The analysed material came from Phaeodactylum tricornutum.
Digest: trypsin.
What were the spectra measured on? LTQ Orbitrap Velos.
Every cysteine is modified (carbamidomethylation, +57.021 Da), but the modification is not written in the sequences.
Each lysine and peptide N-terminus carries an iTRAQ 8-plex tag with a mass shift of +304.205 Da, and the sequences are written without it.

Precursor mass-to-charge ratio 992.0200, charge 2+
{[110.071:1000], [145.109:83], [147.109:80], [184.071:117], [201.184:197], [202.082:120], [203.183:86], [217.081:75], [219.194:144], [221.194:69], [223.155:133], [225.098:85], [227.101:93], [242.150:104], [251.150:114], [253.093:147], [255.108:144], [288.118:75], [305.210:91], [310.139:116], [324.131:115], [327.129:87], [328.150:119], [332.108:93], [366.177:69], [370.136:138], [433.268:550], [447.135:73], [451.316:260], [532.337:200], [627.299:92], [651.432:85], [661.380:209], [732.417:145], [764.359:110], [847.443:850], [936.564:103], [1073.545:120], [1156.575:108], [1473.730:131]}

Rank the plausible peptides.
QVEADPETLADHIQI - 99%

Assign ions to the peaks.
- immonium H, 110.071
- internal HI-CO, 223.155
- internal DH-CO, 225.098
- internal PE, 227.101
- y2-H2O, 242.150
- internal HI, 251.150
- internal DH, 253.093
- tag ion, 305.210
- internal PET-H2O, 310.139
- internal ADH, 324.131
- internal PET, 328.150
- internal DHI, 366.177
- b1, 433.268
- b2, 532.337
- internal PETLAD, 627.299
- b3, 661.380
- b4, 732.417
- b5, 847.443
- b7, 1073.545
- b8-H2O, 1156.575
- b11, 1473.730

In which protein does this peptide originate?
Helicase C-terminal domain-containing protein (PTTT1_LOCUS40865, A0A8J9X857), residues 167 to 181.

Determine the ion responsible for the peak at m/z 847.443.
At m/z 847.443: b5, corresponding to the first 5 residues (QVEAD), charge 1+.